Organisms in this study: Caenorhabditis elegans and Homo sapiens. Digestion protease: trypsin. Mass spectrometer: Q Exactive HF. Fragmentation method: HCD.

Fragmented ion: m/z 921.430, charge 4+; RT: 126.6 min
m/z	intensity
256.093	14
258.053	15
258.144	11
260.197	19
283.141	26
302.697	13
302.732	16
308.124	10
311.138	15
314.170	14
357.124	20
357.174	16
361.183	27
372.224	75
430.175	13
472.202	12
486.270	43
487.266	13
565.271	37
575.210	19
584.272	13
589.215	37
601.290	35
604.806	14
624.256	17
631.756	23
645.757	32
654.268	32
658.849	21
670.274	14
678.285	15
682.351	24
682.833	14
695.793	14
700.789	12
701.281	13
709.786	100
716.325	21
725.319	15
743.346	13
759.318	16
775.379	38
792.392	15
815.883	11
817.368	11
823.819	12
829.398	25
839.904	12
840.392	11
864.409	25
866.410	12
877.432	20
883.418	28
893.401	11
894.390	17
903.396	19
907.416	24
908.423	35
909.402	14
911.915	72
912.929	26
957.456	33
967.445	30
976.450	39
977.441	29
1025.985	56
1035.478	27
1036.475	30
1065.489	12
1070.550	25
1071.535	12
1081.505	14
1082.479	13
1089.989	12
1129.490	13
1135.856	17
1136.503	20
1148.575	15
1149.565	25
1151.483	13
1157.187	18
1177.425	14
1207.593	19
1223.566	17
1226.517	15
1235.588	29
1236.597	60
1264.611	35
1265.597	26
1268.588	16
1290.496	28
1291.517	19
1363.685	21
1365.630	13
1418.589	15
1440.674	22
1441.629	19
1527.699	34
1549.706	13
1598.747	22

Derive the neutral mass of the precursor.
3681.691 Da [(m/z − 1.00728) × 4].

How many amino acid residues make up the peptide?
Number of residues: 34.

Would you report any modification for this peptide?
Yes, this peptide carries oxidation on M6.

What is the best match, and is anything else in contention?
VLPQGM(ox)GHTTCCFLQVEGSEGEVGHLQLDDNPQK (confidence 85%); else VLP(ox)QGMGHTTCCFLQVEGSEGEVGHLQLDDNPQK (confidence 10%)
The peaks do not settle the modification site.

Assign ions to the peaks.
y2-NH3 258.144
internal-PQG 283.141
internal-QVE 357.174
y3 372.224
internal-PQGM(ox) 430.175
internal-QLDD 472.202
y4 486.270
y5-NH3 584.272
y5 601.290
internal-PQGM(ox)GH 624.256
y12²⁺ 682.351
y6 716.325
y14²⁺ 775.379
y7 829.398
y15²⁺ 839.904
b16²⁺ 866.410
y16²⁺ 883.418
b26³⁺ 909.402
y17²⁺ 911.915
y8 957.456
y18-H2O²⁺ 967.445
y18²⁺ 976.450
y19²⁺ 1025.985
y9 1070.550
y20-NH3²⁺ 1081.505
y30³⁺ 1082.479
b22-H2O²⁺ 1151.483
y10 1207.593
b12-H2O 1226.517
y11 1264.611
y12 1363.685
b14-CH4SO 1440.674

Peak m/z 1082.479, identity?
The m/z 1082.479 peak is y30³⁺, meaning the last 30 residues (GMGHTTCCFLQVEGSEGEVGHLQLDDNPQK), charge 3+.

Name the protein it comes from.
Transmembrane GTPase fzo-1 (fzo-1, Q23424, Caenorhabditis elegans), residues 125 to 158.

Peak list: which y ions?
y3, y4, y5, y6, y7, y8, y9, y10, y11, y12, y14, y15, y16, y17, y18, y19 and y30.

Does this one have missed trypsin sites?
The peptide contains none.